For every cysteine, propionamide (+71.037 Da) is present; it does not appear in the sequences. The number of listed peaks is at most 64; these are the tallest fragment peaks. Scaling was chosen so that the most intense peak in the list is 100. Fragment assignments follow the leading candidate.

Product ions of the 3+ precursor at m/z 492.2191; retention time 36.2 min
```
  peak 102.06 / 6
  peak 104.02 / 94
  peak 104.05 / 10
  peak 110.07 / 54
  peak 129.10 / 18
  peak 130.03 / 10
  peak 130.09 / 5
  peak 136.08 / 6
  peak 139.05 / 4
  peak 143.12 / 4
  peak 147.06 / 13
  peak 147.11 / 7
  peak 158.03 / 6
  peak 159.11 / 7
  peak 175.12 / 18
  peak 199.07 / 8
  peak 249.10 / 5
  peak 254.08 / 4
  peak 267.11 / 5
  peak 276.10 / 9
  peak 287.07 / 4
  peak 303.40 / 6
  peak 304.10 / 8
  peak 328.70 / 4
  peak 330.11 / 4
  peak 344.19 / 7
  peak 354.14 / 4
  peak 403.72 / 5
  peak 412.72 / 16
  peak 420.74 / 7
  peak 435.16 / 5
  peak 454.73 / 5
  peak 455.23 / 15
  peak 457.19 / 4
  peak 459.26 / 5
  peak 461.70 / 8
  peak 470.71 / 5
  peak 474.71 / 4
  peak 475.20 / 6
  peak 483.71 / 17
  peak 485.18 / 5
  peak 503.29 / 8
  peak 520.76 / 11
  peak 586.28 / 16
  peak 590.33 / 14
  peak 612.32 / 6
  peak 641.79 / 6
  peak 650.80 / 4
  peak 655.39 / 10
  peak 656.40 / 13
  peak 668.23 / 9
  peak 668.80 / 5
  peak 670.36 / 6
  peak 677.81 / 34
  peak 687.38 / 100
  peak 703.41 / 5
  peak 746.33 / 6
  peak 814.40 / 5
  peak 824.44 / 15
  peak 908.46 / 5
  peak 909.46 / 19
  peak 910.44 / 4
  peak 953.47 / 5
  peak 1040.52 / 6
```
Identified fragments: y1 +R 175.12, y4 +QTV 503.29, y5 +S 590.33, y6 +P 687.38, y6²⁺ 344.19, y7 +H 824.44, y7²⁺ 412.72, y8 +E 953.47, y9 +S 1040.52, y9²⁺ 520.76, y10²⁺ +M 586.28, y11²⁺ +E 650.80, b2 +CE 304.10, y6-NH3 670.36, y7-H2O²⁺ 403.72, y11-H2O²⁺ 641.79, a1 147.06, a2 276.10, EH-H2O internal 249.10, EH internal 267.11, SEH internal 354.14, MSEH internal 485.18, E immonium 102.06, M immonium 104.05, H immonium 110.07
Ranked matches:
#1 CEMSEHPSQTVR (0.99)
PTMs: only the fixed ones
Chemical formula: C58H95N19O22S2
Theoretical neutral mass: 1473.6340 Da
Error: +1.0 ppm
Intensity explained: 47%
Cleavages seen: 9 of 11
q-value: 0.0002
From protein: Leucine-rich repeat flightless-interacting protein 1 (LRRFIP1, Q32MZ4)
Taxon: Homo sapiens
Stretches of unproven order: Q9-V11

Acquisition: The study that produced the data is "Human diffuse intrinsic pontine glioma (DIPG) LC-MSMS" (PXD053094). This sample is of Homo sapiens origin. Recorded for this sample: material: anti-Flag immunoprecipitate from whole-cell lysate; extract: Flag affinity pull-down, SDS-PAGE gel bands. Proteins were subjected to digestion with trypsin. The instrument was Q Exactive HF, and the fragmentation method was HCD.